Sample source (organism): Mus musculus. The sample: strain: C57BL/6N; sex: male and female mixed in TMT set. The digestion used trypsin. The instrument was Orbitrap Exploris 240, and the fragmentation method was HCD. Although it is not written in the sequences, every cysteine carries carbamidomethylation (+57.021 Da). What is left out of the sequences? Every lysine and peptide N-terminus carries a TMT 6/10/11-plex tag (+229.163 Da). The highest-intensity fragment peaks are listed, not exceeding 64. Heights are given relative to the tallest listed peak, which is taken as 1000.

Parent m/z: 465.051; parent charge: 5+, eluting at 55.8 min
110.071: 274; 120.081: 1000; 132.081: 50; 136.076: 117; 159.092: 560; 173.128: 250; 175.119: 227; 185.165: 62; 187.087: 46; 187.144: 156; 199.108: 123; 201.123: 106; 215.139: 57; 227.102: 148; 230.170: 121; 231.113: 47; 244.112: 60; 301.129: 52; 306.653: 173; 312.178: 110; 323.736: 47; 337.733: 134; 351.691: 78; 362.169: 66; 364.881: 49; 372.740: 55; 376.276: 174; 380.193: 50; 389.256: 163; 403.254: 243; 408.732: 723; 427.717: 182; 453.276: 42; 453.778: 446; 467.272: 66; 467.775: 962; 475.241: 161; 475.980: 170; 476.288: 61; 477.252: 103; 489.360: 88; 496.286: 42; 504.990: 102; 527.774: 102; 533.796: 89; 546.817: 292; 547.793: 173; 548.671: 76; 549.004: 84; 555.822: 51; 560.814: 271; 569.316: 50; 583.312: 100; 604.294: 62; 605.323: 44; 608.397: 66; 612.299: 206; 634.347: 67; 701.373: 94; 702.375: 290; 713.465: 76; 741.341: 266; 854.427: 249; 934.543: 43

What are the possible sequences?
1. KSMEWFTVIEHYHR [99%]

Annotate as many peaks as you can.
120.081 = immonium F, 467.775 = b4++, 159.092 = immonium W, 110.071 = immonium H, 560.814 = b5++, 741.341 = y5+, 173.128 = int(TV-CO), 854.427 = y6+, 403.254 = b3++, 175.119 = y1+, 612.299 = y4+, 427.717 = y6++, 306.653 = y4++, 475.241 = y3+, 337.733 = b2++, 230.170 = whole tag, 136.076 = immonium Y, 312.178 = y2+, 201.123 = int(TV), 477.252 = y7++, 527.774 = y8++, 634.347 = b6++, 362.169 = y5-H2O++, 301.129 = int(HY), 380.193 = int(IEH), 934.543 = b4+

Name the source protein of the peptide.
Myosin-binding protein C, slow-type (Mybpc1, A0A571BEN1), residues 943 to 956.

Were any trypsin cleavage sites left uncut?
1 in total, after K1.

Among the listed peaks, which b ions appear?
b2, b3, b4, b5 and b6.

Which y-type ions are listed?
y1, y2, y3, y4, y5, y6, y7 and y8.